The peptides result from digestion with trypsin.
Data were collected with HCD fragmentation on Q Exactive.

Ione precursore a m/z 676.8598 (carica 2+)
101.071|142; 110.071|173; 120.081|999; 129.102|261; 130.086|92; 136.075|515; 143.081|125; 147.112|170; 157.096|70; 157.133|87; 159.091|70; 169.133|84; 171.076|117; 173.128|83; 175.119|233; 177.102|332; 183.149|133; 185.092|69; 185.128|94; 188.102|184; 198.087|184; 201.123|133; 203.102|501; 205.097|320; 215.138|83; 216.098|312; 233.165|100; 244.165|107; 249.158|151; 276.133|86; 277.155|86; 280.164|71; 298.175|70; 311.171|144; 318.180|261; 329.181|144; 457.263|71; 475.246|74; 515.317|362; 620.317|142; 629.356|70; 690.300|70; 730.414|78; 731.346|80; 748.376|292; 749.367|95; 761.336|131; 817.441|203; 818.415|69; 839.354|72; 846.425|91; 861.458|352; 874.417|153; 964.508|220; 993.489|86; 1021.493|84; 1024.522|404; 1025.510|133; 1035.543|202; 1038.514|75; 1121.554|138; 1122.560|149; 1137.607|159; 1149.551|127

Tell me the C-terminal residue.
Lysine (K)

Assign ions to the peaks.
120.08: Imm-F
129.10: y(1)-H2O
130.09: y(1)-NH3
147.11: y(1)
177.10: a(2)
201.12: y(2)-NH3
205.10: b(2)
280.16: int(PSL-H2O)
298.18: int(PSL)
318.18: b(3)
515.32: y(5)
629.36: y(6)
730.41: y(7)
817.44: y(8)
964.51: y(9)
1035.54: y(10)

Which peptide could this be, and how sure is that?
GFIAFSTNPSLAK, 0.99

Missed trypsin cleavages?
Missed sites: 0.